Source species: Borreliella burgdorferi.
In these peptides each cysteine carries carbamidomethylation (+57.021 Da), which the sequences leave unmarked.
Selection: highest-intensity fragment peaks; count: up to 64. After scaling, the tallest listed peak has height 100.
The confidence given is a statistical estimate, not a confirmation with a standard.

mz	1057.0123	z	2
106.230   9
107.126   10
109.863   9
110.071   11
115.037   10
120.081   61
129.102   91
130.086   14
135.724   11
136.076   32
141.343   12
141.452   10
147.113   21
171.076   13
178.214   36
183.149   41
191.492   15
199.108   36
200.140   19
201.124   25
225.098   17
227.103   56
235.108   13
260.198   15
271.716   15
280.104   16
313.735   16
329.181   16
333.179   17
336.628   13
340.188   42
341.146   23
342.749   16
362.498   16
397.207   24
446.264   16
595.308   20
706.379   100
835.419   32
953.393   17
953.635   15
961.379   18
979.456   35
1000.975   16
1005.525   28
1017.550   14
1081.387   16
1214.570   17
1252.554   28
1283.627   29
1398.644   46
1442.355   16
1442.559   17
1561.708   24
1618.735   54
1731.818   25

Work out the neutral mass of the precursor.
2112.010 Da [(m/z − 1.00728) × 2].

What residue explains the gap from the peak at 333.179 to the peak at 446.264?
Here the gap is 113.085, a match for leucine or isoleucine (L/I) with its residue mass of 113.084.

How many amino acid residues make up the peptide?
18 residues in total.

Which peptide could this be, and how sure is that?
[+42.0106]-LPELGYDYDAVEPYIDAK
P(correct): 0.90

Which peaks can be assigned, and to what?
706.379 -> y6; 129.102 -> y1-H2O; 1618.735 -> y14; 1398.644 -> y12; 340.188 -> internal-PEL; 979.456 -> y17^2; 136.076 -> immonium Y; 835.419 -> y7; 1283.627 -> y11; 1005.525 -> y9; 201.124 -> y2-NH3; 1731.818 -> y15; 1561.708 -> y13; 397.207 -> internal-PELG; 147.113 -> y1; 200.140 -> y2-H2O; 333.179 -> y3; 446.264 -> y4; 130.086 -> y1-NH3

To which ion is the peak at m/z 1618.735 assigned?
Identity of m/z 1618.735: y14 - the last 14 residues (GYDYDAVEPYIDAK), charge 1+.